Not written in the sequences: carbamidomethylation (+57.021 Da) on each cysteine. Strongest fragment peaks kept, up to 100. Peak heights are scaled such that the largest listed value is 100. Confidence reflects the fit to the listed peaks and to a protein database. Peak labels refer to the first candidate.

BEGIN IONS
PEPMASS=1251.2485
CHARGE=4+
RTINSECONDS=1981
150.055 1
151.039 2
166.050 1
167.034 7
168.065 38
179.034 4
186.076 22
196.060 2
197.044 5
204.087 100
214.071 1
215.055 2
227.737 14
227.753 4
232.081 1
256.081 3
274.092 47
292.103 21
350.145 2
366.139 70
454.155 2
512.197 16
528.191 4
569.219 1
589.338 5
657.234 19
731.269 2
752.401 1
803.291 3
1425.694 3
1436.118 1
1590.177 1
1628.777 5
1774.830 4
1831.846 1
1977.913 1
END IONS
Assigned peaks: no assignments
Call: none found

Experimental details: Protease for the digest: trypsin. Spectra were acquired by HCD fragmentation.